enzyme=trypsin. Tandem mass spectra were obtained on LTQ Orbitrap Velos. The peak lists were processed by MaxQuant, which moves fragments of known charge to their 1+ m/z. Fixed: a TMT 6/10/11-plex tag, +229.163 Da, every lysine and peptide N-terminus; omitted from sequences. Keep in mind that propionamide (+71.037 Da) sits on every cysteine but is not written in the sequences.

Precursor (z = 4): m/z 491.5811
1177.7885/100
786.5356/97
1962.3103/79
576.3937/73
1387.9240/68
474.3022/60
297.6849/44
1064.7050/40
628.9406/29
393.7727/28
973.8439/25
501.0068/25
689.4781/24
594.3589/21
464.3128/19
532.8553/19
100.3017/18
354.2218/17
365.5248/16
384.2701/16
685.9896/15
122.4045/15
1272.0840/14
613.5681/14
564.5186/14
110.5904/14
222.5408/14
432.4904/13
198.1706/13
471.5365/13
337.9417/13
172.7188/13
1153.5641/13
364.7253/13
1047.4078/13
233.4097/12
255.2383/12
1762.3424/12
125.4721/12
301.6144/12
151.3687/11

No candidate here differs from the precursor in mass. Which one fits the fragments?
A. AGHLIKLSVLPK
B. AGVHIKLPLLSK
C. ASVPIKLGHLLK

Choose B, AGVHIKLPLLSK.

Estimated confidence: almost certain, 99%
Explained peaks: 297.6849: b4^2 | 354.2218: b5^2 | 393.7727: y5^2 | 501.0068: b10^3 | 532.8553: b6^2 | 576.3937: y3 | 594.3589: b4 | 628.9406: y7^2 | 689.4781: y4 | 786.5356: y5 | 1064.7050: b6 | 1177.7885: b7 | 1387.9240: b9